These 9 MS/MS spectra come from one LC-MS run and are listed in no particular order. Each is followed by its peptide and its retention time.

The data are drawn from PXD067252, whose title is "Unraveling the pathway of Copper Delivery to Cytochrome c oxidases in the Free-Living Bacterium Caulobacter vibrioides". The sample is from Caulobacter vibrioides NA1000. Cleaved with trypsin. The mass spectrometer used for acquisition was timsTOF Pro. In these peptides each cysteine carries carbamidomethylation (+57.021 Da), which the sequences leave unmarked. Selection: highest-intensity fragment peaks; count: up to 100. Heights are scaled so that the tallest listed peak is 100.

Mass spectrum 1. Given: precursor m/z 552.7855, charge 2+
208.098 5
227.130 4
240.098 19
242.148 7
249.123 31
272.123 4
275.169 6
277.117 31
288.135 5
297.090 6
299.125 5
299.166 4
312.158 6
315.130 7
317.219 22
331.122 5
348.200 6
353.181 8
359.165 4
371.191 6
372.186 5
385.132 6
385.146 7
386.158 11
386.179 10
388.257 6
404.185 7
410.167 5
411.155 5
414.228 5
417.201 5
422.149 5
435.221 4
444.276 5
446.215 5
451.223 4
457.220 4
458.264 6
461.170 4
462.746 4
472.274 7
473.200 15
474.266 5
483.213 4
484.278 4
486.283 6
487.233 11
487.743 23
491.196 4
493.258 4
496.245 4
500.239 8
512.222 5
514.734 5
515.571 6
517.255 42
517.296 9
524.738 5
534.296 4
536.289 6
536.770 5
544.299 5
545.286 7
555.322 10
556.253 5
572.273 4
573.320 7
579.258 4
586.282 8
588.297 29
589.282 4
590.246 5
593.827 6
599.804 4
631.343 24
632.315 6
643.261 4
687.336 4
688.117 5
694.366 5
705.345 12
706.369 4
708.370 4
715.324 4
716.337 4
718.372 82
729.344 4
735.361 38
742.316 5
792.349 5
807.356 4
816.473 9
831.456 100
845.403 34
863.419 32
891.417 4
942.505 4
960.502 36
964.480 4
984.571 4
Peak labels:
517.255: y4
588.297: y5 +A
735.361: y6 +F
863.419: y7 +Q
496.245: y8 2+ +Q
242.148: b2 +LQ
353.181: b3-NH3
Best match: LQQFAPNMR
Confidence: 99%
RT: 27.6 min

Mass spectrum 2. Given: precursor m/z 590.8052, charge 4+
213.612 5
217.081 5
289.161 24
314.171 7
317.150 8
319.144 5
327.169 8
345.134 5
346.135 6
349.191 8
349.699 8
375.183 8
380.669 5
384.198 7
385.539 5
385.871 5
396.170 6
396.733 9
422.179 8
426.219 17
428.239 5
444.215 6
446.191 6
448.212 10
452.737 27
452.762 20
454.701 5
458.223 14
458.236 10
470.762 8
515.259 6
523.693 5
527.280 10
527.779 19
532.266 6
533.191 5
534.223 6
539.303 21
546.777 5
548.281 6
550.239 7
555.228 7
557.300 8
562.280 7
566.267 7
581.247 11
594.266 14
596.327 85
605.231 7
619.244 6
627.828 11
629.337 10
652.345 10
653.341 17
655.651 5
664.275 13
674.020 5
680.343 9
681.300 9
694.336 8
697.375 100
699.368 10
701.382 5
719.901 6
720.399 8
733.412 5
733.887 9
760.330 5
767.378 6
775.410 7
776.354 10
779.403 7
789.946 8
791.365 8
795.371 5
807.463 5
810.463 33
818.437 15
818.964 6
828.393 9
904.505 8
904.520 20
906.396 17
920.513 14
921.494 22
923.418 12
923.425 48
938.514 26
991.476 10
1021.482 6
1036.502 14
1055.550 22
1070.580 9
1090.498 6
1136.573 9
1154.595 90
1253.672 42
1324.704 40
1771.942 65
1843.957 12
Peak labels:
289.161: y2 +NR
426.219: y3 +H
213.612: y3 2+
539.303: y4 +L
596.327: y5 +G
697.375: y6 +T
349.191: y6 2+
810.463: y7 +L
938.514: y8 +Q
527.280: y9 2+ +D
1154.595: y10 +T
385.539: y10 3+
1253.672: y11 +V
1324.704: y12 +A
594.266: b5
681.300: b6 +S
923.425: b8 +LE
1036.502: b9 +L
680.343: y6-NH3
396.733: y7-H2O 2+
920.513: y8-H2O
921.494: y8-NH3
1136.573: y10-H2O
775.410: y14-NH3 2+
664.275: b6-NH3
776.354: b7-H2O
906.396: b8-NH3
1090.498: b10-NH3
566.267: a5
217.081: internal TD
314.171: internal ELA
458.223: internal TDQL
385.871: y10 3+ iso1
Best match: NNLDHSLELAVTDQLTGLHNR
Confidence: 99%
RT: 39.2 min

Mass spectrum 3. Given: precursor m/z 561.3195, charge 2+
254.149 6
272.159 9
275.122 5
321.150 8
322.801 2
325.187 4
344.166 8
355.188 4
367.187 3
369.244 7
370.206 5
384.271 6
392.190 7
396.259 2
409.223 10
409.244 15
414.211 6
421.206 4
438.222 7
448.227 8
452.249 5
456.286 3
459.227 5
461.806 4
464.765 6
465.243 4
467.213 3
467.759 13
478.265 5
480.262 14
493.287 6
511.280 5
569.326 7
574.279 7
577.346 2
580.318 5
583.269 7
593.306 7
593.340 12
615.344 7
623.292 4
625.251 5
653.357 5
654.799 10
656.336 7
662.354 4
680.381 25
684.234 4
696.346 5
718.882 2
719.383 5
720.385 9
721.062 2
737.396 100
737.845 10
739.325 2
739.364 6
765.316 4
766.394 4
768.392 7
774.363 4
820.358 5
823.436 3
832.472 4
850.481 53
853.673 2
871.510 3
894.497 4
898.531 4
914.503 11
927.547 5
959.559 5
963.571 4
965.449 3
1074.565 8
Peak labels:
409.223: y3 +AYR
480.262: y4 +A
593.340: y5 +L
680.381: y6 +S
737.396: y7 +G
850.481: y8 +I
963.571: y9 +L
272.159: b3 +GTL
321.150: y2-NH3
392.190: y3-NH3
662.354: y6-H2O
719.383: y7-H2O
720.385: y7-NH3
832.472: y8-H2O
254.149: b3-H2O
511.280: b6-H2O
Best match: GTLIGSLAAYR
Confidence: 99%
RT: 37.7 min

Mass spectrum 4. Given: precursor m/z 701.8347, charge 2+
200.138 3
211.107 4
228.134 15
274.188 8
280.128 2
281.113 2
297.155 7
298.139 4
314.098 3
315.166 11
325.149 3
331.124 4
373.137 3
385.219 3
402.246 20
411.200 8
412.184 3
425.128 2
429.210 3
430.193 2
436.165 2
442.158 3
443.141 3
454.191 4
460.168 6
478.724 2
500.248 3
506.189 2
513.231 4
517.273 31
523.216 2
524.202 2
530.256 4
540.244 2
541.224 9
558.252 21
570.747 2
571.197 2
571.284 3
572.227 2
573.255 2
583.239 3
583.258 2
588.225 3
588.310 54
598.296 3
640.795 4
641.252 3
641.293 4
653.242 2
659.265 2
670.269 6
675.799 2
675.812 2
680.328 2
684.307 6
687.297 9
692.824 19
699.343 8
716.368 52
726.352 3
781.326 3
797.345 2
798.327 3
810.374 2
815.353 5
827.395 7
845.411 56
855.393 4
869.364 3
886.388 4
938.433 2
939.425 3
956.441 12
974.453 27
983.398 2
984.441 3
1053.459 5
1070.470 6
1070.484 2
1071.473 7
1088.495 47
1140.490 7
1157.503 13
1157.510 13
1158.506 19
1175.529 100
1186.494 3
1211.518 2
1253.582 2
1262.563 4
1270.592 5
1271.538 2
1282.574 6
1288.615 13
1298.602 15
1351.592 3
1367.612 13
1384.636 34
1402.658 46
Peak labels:
274.188: y2 +VR
402.246: y3 +Q
517.273: y4 +D
588.310: y5 +A
716.368: y6 +Q
845.411: y7 +E
974.453: y8 +E
1088.495: y9 +N
1175.529: y10 +S
1288.615: y11 +L
228.134: b2 +NL
315.166: b3 +S
429.210: b4 +N
558.252: b5 +E
687.297: b6 +E
815.353: b7 +Q
886.388: b8 +A
385.219: y3-NH3
500.248: y4-NH3
571.284: y5-NH3
699.343: y6-NH3
827.395: y7-H2O
956.441: y8-H2O
478.724: y8-H2O 2+
1070.484: y9-H2O
1071.473: y9-NH3
1157.510: y10-H2O
1158.506: y10-NH3
1270.592: y11-H2O
211.107: b2-NH3
297.155: b3-H2O
298.139: b3-NH3
411.200: b4-H2O
412.184: b4-NH3
540.244: b5-H2O
541.224: b5-NH3
670.269: b6-NH3
797.345: b7-H2O
798.327: b7-NH3
869.364: b8-NH3
983.398: b9-H2O
1211.518: b11-NH3
200.138: a2
530.256: a5
692.824: p-H2O 2+
1402.658: p
331.124: internal SNE
373.137: internal NEE
460.168: internal SNEE
Best match: NLSNEEQADQVR
Confidence: 99%
RT: 18.2 min

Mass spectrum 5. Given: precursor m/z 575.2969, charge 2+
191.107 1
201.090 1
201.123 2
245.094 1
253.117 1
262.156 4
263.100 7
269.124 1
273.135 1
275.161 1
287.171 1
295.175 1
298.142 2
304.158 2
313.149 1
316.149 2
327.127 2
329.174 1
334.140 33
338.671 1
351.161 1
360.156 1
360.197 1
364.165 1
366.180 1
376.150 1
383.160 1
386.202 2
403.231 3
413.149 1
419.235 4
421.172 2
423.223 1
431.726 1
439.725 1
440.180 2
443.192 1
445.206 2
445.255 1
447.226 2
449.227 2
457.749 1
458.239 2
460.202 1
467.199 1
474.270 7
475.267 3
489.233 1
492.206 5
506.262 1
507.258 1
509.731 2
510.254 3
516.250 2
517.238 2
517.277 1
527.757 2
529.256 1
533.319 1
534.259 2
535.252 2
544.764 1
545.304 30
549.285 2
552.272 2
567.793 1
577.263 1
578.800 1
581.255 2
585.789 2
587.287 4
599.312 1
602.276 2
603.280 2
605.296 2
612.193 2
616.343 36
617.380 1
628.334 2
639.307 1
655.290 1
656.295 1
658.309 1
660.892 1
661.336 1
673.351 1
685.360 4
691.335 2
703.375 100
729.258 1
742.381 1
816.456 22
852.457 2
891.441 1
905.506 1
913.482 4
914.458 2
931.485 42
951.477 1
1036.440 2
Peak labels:
304.158: y2 +ER
403.231: y3 +V
474.270: y4 +A
545.304: y5 +A
616.343: y6 +A
703.375: y7 +S
816.456: y8 +L
931.485: y9 +D
334.140: b3 +AFD
447.226: b4 +L
534.259: b5 +S
605.296: b6 +A
386.202: y3-NH3
599.312: y6-NH3
685.360: y7-H2O
913.482: y9-H2O
914.458: y9-NH3
516.250: b5-H2O
587.287: b6-H2O
658.309: b7-H2O
506.262: a5
201.123: internal LS
298.142: internal DLS-H2O
316.149: internal DLS
Best match: AFDLSAAAVER
Confidence: 99%
RT: 34.5 min

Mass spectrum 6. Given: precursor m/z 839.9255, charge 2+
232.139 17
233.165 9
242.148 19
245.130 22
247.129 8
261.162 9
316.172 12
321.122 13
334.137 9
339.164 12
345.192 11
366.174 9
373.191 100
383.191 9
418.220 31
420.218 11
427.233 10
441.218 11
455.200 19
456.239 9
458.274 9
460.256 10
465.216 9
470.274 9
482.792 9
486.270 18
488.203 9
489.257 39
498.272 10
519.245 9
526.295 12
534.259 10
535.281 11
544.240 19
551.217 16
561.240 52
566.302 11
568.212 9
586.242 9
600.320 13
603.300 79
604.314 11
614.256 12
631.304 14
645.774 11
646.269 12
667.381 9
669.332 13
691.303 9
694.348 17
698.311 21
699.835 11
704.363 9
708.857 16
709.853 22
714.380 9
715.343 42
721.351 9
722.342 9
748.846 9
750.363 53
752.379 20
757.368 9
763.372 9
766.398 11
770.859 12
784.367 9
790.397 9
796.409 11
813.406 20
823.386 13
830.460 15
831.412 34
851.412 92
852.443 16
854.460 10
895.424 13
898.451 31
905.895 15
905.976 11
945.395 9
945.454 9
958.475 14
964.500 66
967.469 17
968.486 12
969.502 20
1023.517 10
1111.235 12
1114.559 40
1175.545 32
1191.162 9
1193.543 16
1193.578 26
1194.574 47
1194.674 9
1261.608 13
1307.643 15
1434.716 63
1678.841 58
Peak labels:
232.139: y2 +GR
418.220: y3 +W
489.257: y4 +A
603.300: y5 +N
750.363: y6 +F
851.412: y7 +T
964.500: y8 +L
1193.578: y10 +ND
1434.716: y12 +QI
245.130: b2 +ML
373.191: b3 +Q
486.270: b4 +I
600.320: b5 +N
715.343: b6 +D
1261.608: b11
1175.545: y10-H2O
708.857: y12-H2O 2+
698.311: b6-NH3
345.192: a3
831.412: p-NH3 2+
1678.841: p
242.148: internal LQ
Best match: MLQINDLTFNAWGR
Confidence: 99%
RT: 44.6 min

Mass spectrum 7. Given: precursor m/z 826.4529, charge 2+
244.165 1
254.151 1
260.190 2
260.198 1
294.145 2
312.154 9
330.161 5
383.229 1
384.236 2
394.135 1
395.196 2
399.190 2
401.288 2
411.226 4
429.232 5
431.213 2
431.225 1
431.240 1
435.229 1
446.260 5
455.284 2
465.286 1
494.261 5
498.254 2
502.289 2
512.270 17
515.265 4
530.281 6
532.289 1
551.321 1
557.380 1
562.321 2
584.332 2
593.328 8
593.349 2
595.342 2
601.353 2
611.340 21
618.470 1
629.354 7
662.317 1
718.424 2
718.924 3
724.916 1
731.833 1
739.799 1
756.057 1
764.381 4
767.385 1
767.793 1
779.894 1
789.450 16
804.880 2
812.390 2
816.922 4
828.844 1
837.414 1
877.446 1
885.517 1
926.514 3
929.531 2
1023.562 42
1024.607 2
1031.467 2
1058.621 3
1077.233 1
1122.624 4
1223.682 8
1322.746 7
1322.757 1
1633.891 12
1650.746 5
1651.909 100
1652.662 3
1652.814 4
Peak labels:
260.198: y2 +IK
446.260: y4 +GE
593.328: y5 +F
789.450: y7 +PV
926.514: y8 +H
1023.562: y9 +P
1122.624: y10 +V
1223.682: y11 +T
1322.746: y12 +V
718.424: y13 2+ +I
330.161: b3 +ESI
429.232: b4 +V
530.281: b5 +T
629.354: b6 +V
312.154: b3-H2O
411.226: b4-H2O
512.270: b5-H2O
611.340: b6-H2O
502.289: a5
601.353: a6
1651.909: p
431.240: internal VPHP
718.924: y13 2+ iso1
Best match: ESIVTVPHPVFGEIK
Confidence: 99%
RT: 38.0 min

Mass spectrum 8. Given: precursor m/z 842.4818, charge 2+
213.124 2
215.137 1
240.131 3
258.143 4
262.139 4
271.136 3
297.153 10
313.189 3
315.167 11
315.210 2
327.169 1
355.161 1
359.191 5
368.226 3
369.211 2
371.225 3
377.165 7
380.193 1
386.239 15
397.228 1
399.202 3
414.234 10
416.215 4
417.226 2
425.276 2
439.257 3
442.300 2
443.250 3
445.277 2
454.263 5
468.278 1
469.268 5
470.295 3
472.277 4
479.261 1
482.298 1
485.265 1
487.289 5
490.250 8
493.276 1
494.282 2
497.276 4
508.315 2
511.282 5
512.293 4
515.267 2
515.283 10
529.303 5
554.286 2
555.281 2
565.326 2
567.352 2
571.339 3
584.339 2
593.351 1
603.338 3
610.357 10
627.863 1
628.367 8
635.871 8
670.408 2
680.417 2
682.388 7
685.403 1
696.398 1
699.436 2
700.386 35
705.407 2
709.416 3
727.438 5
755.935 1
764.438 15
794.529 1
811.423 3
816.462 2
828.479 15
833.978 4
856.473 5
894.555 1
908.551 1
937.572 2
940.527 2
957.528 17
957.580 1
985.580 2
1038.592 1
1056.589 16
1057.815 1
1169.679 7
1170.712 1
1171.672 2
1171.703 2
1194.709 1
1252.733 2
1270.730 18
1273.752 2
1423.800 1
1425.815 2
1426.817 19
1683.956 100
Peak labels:
262.139: y2 +DK
377.165: y3 +D
490.250: y4 +L
603.338: y5 +L
700.386: y6 +P
828.479: y7 +K
957.528: y8 +E
479.261: y8 2+
1056.589: y9 +V
1169.679: y10 +L
1270.730: y11 +T
635.871: y11 2+
685.403: y12 2+ +V
1426.817: y13 +G
764.438: y14 2+ +T
258.143: b3 +GVT
315.167: b4 +G
414.234: b5 +V
515.283: b6 +T
628.367: b7 +L
727.438: b8 +V
856.473: b9 +E
1194.709: b12 +KPL
682.388: y6-H2O
1038.592: y9-H2O
1252.733: y11-H2O
705.407: y13-NH3 2+
755.935: y14-NH3 2+
240.131: b3-H2O
297.153: b4-H2O
497.276: b6-H2O
610.357: b7-H2O
709.416: b8-H2O
386.239: a5
487.289: a6
699.436: a8
833.978: p-NH3 2+
1683.956: p
215.137: internal TL
359.191: internal TGVT
439.257: internal PLLD
443.250: internal TLVE
454.263: internal VEKP
470.295: internal LVEK
554.286: internal PLLDD
Best match: GVTGVTLVEKPLLDDK
Confidence: 99%
RT: 36.4 min

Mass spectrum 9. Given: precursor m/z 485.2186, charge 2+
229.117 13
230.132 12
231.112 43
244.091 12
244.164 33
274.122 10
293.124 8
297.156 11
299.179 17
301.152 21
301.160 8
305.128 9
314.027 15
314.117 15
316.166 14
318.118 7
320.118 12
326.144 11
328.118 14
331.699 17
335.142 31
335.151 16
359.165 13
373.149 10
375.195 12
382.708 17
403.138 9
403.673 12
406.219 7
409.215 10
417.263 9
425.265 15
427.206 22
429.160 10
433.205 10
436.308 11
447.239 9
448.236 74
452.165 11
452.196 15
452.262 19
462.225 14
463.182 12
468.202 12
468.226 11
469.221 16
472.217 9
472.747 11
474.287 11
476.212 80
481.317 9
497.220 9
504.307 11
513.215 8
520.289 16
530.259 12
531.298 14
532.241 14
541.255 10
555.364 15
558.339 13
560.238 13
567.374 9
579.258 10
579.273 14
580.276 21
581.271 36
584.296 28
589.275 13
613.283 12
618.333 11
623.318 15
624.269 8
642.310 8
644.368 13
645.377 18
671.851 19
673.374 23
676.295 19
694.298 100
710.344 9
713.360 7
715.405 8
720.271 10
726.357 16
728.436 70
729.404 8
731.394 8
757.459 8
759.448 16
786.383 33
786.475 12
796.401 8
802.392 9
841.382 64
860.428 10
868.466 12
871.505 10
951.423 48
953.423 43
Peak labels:
335.151: y2 +CR
448.236: y3 +L
579.273: y4 +M
694.298: y5 +D
841.382: y6 +F
318.118: y2-NH3
676.295: y5-H2O
373.149: b3-H2O
476.212: p-H2O 2+
Best match: QFDMLCR
Confidence: 98%
RT: 31.1 min